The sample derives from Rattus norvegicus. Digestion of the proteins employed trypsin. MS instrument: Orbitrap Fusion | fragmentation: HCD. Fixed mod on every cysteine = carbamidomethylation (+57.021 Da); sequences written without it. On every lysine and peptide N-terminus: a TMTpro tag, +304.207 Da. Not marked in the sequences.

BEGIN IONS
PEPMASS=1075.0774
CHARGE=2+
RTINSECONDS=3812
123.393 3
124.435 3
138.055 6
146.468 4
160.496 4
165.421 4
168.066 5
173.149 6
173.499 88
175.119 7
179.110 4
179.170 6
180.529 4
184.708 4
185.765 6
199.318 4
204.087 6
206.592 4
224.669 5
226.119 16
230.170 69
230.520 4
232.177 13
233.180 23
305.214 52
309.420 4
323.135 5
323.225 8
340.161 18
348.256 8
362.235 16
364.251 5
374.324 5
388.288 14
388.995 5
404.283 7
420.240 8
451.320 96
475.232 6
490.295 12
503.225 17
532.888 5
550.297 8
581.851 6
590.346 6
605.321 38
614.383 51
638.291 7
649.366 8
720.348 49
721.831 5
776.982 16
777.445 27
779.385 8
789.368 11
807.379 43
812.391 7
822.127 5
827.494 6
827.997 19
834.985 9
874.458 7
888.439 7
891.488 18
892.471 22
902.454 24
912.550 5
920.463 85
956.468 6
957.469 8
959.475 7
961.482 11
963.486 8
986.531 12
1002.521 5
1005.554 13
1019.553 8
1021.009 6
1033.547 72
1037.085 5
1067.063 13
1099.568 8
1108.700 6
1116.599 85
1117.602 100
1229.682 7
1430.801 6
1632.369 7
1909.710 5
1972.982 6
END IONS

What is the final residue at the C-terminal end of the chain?
K = lysine.

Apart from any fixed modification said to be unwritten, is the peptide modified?
No modifications to list.

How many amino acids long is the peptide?
Residues: 13.

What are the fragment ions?
| m/z | ion |
|---|---|
| 451.32 | y1 +K |
| 614.38 | y2 +Y |
| 777.45 | y3 +Y |
| 891.49 | y4 +N |
| 1019.55 | y5 +Q |
| 1116.60 | y6 +P |
| 1229.68 | y7 +L |
| 362.24 | b1 +G |
| 490.30 | b2 +Q |
| 605.32 | b3 +D |
| 720.35 | b4 +D |
| 807.38 | b5 +S |
| 920.46 | b6 +L |
| 1033.55 | b7 +L |
| 874.46 | y4-17 |
| 1002.52 | y5-17 |
| 1099.57 | y6-17 |
| 789.37 | b5-18 |
| 902.45 | b6-18 |
| 779.39 | a5 |
| 892.47 | a6 |
| 1005.55 | a7 |
| 226.12 | internal-PQ |
| 340.16 | internal-PQN |
| 503.23 | internal-PQNY |
| 305.21 | cleaved tag |
| 1117.60 | y6 M+1 |

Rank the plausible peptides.
GQDDSLLPQNYYK
Match probability: 0.99

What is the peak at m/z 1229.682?
mz=1229.682; ion=y7; description=the last 7 residues (LPQNYYK), charge 1+